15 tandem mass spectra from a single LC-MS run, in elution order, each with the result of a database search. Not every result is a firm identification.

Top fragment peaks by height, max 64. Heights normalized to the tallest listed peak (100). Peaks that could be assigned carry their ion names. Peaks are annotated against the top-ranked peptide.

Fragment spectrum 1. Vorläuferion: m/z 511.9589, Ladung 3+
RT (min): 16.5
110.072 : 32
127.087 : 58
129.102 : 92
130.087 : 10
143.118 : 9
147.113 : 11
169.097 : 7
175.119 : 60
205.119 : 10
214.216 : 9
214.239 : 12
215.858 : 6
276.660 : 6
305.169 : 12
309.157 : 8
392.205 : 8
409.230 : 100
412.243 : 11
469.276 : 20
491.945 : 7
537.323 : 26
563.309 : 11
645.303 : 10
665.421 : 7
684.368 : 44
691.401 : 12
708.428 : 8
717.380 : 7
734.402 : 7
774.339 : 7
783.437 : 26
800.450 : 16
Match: no reliable match

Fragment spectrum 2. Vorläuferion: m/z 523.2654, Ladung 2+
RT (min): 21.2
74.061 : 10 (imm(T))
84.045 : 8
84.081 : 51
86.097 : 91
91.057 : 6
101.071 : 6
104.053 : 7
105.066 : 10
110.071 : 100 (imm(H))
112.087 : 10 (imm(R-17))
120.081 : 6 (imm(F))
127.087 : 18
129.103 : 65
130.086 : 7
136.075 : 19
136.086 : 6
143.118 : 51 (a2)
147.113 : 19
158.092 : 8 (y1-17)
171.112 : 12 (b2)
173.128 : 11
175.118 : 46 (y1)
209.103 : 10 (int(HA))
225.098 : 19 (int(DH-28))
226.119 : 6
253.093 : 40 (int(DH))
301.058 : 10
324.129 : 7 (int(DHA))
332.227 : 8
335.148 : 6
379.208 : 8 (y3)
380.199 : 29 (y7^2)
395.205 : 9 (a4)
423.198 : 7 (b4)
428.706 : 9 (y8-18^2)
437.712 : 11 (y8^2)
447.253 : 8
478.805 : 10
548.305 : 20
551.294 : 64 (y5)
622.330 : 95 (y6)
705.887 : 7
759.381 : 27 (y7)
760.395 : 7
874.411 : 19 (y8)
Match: AVDHATAFGR isolated at M+1, 99%
Theoretical neutral mass: 1043.5148 Da
Explained intensity: 59%
Bonds covered: 6 of 9
Organism: Dreissena polymorpha

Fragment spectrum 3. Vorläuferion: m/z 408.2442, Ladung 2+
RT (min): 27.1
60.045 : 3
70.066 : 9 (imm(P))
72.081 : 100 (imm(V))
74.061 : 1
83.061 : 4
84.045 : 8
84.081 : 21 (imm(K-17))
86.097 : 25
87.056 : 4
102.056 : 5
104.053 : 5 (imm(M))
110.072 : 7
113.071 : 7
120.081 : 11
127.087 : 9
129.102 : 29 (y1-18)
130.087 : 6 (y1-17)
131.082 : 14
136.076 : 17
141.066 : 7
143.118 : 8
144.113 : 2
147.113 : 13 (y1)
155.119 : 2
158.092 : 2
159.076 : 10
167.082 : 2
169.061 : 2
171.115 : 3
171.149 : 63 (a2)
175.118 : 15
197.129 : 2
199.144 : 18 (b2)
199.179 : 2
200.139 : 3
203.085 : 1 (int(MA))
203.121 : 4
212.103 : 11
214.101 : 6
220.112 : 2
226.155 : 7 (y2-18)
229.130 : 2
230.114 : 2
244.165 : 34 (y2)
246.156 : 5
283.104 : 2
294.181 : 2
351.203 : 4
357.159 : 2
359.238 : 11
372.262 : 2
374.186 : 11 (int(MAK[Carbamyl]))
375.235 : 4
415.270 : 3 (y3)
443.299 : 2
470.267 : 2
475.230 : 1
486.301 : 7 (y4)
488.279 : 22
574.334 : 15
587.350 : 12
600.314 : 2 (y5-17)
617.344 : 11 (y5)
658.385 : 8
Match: VVMAK[Carbamyl]PK, 85%
Theoretical neutral mass: 814.4735 Da
Precursor error: +0.4 ppm
Explained intensity: 53%
Bonds covered: 5 of 6
Organism: Dreissena polymorpha

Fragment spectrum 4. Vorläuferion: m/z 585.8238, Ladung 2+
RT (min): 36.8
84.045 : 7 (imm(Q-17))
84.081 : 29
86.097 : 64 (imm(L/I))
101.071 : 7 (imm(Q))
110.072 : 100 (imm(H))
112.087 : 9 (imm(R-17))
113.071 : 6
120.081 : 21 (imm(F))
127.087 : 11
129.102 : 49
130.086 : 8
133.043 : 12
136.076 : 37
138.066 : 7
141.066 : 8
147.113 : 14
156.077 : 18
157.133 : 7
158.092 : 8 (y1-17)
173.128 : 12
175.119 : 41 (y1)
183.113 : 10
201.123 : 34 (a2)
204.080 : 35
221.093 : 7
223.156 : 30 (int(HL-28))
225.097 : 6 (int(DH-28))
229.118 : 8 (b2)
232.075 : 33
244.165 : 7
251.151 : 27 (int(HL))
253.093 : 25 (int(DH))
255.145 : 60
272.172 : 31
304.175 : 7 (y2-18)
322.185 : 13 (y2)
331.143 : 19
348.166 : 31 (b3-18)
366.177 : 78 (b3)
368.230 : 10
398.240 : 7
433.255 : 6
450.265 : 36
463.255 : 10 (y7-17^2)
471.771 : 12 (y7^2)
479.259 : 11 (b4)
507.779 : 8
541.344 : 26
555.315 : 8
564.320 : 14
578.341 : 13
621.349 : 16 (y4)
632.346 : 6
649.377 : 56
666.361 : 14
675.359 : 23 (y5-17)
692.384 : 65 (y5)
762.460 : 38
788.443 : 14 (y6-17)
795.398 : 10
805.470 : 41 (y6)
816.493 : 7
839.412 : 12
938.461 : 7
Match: LDHLAQK[Carbamyl]FR, 75%

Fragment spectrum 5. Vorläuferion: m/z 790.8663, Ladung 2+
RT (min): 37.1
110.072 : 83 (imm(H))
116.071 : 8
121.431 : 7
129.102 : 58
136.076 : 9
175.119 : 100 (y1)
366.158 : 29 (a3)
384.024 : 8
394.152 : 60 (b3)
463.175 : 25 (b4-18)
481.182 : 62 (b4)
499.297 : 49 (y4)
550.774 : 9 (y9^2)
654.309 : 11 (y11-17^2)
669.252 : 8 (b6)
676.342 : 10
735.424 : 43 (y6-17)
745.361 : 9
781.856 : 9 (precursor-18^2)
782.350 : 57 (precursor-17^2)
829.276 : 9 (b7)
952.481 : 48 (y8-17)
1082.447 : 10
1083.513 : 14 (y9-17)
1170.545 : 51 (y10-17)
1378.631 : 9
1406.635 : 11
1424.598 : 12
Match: C[Pyro-carbamidomethyl]LHSMGC[Carbamidomethyl]PRPVQR, 70%

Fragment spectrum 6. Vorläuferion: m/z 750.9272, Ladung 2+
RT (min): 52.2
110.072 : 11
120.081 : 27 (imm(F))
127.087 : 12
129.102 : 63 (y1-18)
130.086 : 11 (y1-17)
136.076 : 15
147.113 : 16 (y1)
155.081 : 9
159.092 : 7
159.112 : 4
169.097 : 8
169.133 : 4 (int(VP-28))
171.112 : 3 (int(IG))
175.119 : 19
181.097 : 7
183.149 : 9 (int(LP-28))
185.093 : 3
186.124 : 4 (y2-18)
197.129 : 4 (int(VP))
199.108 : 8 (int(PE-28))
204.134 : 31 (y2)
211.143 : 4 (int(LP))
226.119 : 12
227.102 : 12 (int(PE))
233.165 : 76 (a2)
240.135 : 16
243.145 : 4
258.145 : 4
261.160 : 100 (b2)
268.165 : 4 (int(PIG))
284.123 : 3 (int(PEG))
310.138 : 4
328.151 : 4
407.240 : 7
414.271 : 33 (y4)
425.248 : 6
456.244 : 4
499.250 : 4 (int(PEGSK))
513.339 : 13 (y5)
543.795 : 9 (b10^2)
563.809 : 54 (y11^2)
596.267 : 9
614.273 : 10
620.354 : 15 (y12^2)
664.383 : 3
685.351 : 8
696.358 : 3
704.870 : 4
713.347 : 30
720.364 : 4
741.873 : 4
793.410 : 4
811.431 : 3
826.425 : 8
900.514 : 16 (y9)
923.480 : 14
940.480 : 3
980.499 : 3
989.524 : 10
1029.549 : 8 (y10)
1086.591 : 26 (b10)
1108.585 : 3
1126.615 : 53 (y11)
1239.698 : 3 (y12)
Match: IFLPEGSKDVPIGK isolated at M+1, 99%
Theoretical neutral mass: 1498.8395 Da
Explained intensity: 69%
Bonds covered: 8 of 13

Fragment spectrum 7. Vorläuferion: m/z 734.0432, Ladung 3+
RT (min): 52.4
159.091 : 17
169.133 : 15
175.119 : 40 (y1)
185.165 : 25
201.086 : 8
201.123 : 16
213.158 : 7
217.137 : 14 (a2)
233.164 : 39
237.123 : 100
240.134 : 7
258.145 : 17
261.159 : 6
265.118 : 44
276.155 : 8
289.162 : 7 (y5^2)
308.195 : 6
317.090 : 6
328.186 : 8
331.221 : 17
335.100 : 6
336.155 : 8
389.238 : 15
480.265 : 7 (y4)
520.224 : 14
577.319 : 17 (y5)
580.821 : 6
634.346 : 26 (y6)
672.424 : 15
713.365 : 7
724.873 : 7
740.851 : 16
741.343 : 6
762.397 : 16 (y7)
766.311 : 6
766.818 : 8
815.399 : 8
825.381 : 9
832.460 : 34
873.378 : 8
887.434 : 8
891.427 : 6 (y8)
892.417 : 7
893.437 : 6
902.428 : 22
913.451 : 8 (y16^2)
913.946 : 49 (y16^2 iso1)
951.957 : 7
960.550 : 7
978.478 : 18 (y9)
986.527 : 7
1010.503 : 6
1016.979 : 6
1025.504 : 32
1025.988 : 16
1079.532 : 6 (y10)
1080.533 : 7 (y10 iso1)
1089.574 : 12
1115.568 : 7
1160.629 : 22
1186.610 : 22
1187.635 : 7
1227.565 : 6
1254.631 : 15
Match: LMKPPLYEFTSEQGPPHAR isolated at M+2, 99%
Theoretical neutral mass: 2197.0990 Da
Explained intensity: 23%
Bonds covered: 9 of 18
Organism: Dreissena polymorpha

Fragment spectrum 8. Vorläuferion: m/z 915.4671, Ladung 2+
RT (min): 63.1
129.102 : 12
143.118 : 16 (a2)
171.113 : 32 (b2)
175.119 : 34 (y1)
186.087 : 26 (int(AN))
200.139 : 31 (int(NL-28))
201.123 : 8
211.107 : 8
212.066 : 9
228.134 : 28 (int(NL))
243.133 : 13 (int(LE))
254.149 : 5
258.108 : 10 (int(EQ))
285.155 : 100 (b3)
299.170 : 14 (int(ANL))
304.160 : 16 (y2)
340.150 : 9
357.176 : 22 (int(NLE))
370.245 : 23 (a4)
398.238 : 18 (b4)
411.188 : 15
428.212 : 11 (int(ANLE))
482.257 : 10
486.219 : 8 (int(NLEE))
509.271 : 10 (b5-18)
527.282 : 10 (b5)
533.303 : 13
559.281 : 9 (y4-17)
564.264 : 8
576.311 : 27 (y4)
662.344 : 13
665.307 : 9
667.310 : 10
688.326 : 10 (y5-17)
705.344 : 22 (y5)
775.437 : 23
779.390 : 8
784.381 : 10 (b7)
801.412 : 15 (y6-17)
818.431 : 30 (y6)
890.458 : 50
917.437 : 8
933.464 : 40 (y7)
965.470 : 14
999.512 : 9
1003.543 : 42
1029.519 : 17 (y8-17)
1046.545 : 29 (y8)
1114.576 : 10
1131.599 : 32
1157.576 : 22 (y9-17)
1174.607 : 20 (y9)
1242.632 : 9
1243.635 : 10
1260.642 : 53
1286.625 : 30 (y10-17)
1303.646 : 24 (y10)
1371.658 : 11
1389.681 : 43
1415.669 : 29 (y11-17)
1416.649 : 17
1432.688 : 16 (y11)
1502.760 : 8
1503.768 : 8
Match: VANLEEQLDLETK[Carbamyl]ER, 90%
Theoretical neutral mass: 1828.9167 Da
Precursor error: +1.6 ppm
Explained intensity: 61%
Bonds covered: 12 of 14
Organism: Dreissena polymorpha

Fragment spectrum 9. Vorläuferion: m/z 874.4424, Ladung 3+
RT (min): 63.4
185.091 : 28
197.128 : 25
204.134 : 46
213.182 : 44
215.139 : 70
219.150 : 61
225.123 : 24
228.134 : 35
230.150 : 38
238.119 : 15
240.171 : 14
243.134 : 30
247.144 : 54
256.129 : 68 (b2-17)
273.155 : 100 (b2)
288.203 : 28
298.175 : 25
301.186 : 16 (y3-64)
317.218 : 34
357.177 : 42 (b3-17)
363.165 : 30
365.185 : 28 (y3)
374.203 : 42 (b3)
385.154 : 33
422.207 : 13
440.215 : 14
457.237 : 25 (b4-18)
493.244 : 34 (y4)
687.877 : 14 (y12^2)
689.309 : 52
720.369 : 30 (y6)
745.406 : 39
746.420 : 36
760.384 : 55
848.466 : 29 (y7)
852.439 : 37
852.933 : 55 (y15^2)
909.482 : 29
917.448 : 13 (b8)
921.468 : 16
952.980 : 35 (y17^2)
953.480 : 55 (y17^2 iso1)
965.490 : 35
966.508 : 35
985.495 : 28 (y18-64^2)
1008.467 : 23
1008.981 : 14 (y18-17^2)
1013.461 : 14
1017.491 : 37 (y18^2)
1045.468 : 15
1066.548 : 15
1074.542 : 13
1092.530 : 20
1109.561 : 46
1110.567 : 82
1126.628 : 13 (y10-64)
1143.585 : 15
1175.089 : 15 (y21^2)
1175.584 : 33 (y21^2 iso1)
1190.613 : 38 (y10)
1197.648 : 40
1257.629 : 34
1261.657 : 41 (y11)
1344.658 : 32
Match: TK[Carbamyl]TTLEAENTDLANDLKQVQM[Oxidation]AK, 90%
Theoretical neutral mass: 2620.3014 Da
Precursor error: +1.5 ppm
Explained intensity: 37%
Bonds covered: 12 of 22
Organism: Dreissena polymorpha

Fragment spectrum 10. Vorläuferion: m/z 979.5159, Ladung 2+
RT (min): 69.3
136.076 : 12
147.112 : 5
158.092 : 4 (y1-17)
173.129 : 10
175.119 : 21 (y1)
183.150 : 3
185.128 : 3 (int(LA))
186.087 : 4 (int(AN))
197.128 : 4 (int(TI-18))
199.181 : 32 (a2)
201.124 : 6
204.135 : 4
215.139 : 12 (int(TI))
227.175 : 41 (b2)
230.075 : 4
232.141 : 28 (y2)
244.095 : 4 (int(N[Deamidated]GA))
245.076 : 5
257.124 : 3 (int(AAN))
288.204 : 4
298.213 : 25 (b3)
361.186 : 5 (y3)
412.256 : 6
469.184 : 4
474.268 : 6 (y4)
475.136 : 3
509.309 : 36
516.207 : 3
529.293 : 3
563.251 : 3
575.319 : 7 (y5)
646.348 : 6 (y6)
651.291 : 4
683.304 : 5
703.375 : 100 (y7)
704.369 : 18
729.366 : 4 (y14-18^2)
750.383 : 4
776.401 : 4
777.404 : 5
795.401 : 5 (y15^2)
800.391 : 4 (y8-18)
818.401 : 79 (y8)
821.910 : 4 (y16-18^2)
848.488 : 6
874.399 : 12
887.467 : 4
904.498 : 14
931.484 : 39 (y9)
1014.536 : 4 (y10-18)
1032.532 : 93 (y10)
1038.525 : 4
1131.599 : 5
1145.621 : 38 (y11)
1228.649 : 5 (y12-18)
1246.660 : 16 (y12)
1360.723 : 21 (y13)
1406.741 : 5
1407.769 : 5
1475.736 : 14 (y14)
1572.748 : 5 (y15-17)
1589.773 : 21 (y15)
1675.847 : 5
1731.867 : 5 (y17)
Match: LLAANDNTITLN[Deamidated]GATLEGR, 99%
Theoretical neutral mass: 1957.0116 Da
Precursor error: +2.9 ppm
Explained intensity: 76%
Bonds covered: 17 of 18
Organism: Dreissena polymorpha

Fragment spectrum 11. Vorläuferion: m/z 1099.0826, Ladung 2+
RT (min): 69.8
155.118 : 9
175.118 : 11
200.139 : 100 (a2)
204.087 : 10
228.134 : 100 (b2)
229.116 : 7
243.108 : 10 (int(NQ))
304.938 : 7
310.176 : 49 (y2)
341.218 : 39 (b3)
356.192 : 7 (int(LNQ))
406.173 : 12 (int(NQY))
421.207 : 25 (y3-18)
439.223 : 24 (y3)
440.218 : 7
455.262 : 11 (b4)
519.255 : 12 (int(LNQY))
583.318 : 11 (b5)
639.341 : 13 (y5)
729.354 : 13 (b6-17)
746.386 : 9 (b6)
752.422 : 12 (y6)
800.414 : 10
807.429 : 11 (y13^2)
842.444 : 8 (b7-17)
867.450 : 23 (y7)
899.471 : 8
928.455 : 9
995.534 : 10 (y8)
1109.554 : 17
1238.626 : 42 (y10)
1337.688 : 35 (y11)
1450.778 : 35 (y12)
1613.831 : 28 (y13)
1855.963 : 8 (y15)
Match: NILNQYLVENKDLTVEYK isolated at M+1, 99%
Theoretical neutral mass: 2195.1474 Da
Explained intensity: 87%
Bonds covered: 13 of 17
Organism: Dreissena polymorpha

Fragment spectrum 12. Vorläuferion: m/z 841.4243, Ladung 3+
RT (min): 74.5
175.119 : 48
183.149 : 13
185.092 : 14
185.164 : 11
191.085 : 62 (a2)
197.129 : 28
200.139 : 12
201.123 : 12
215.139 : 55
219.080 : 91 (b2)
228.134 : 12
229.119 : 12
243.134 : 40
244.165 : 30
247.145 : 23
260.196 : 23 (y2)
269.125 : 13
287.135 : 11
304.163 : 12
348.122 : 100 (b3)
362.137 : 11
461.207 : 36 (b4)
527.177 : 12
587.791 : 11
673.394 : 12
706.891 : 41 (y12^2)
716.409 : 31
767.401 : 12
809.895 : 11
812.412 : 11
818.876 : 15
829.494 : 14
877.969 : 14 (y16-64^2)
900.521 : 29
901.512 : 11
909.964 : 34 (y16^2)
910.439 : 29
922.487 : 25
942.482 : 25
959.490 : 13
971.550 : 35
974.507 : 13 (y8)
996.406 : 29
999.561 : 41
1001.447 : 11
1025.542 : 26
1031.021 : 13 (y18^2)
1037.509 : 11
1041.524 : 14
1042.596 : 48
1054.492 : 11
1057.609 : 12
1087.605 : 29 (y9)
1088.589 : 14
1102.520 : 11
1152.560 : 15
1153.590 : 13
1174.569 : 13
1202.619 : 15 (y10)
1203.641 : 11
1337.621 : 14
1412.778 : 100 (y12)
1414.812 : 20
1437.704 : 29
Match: SMEILEGM[Oxidation]TTPLDLNDRESLLK isolated at M+1, 90%
Theoretical neutral mass: 2520.2451 Da
Explained intensity: 36%
Bonds covered: 9 of 21
Organism: Dreissena polymorpha

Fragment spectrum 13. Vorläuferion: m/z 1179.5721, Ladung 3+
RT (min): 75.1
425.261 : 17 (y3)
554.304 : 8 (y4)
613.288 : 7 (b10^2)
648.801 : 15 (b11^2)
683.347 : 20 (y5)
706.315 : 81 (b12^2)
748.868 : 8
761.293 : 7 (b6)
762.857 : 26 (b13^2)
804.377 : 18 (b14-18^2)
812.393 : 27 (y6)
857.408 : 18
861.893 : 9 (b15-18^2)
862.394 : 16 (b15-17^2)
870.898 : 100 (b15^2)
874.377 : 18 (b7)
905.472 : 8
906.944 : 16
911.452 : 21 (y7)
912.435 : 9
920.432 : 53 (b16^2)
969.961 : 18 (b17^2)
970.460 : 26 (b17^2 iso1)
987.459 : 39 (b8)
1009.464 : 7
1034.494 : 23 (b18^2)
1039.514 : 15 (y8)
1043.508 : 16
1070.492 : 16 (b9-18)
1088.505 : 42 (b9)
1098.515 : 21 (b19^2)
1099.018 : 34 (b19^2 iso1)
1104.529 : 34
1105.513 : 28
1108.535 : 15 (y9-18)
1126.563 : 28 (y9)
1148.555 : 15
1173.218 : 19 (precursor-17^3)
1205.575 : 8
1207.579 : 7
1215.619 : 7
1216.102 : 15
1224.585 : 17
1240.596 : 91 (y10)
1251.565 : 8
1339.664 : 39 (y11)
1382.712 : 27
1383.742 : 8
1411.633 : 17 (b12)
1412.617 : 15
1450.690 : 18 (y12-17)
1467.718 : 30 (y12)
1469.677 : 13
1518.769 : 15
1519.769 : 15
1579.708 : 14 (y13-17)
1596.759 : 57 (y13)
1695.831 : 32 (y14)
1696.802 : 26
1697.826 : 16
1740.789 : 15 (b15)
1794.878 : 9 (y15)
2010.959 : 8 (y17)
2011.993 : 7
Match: RGEEC[Carbamidomethyl]ELLTHADITDVVEQVNSQVEEEHLR isolated at M+2, 99%
Theoretical neutral mass: 3533.6693 Da
Explained intensity: 75%
Bonds covered: 21 of 29
Organism: Dreissena polymorpha

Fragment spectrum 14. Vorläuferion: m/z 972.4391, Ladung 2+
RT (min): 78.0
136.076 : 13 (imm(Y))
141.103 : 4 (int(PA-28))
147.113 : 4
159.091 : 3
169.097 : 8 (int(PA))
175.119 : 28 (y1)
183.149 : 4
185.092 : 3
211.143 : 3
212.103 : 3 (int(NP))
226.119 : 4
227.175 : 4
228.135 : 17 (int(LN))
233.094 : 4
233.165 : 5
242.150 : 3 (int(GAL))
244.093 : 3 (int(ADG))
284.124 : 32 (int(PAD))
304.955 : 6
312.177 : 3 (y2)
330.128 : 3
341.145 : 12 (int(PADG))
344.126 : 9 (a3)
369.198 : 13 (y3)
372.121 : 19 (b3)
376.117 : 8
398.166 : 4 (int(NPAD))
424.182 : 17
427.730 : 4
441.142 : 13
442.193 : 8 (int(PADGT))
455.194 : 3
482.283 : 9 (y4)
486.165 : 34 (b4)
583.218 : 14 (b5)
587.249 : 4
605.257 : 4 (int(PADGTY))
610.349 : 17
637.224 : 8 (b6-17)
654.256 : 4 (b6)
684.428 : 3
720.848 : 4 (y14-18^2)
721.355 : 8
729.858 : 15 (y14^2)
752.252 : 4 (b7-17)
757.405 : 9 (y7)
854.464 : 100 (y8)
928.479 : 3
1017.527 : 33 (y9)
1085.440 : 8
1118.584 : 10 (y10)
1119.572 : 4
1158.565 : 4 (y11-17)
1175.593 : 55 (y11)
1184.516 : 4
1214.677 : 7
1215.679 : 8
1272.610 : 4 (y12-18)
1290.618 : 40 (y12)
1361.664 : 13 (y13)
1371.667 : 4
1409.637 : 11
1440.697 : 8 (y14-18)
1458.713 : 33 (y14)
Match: C[Pyro-carbamidomethyl]DLNPADGTYPFGALGHR, 70%

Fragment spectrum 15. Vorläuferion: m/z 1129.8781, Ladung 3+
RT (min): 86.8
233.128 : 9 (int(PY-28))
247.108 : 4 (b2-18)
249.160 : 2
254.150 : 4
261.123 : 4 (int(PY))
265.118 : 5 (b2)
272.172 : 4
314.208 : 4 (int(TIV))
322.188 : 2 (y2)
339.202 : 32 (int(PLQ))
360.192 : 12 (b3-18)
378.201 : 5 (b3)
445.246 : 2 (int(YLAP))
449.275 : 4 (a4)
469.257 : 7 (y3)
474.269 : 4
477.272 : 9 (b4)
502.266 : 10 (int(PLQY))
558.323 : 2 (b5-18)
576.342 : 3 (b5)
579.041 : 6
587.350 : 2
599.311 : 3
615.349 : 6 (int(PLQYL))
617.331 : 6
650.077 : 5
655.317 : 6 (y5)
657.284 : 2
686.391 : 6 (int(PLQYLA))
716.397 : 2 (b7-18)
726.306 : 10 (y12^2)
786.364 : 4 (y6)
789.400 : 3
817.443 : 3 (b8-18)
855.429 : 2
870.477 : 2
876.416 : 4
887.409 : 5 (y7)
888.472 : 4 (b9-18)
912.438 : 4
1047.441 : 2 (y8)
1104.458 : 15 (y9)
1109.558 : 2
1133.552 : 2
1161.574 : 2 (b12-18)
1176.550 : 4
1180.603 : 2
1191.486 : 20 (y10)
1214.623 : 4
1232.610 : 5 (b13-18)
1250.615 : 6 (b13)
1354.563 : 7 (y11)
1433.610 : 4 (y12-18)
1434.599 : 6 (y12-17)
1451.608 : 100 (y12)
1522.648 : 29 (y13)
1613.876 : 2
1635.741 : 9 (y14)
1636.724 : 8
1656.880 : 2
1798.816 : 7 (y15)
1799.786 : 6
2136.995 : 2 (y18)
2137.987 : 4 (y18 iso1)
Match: YTIVVSATASDAAPLQYLAPYSGC[Carbamidomethyl]TMGEFFR isolated at M+1, 99%
Theoretical neutral mass: 3385.5999 Da
Explained intensity: 82%
Bonds covered: 18 of 30
Organism: Dreissena polymorpha

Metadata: The sample originates from Dreissena polymorpha. Hemolymph centrifuged into hemocytes (Tri-reagent extraction) and plasma (acetone precipitation); short SDS-PAGE migration, single band, trypsin digestion; nanoLC C18 90 min gradient, Q Exactive HF data-dependent Top20, spectral counting. Proteins were subjected to digestion with trypsin. The experiment used Q Exactive HF as its mass spectrometer.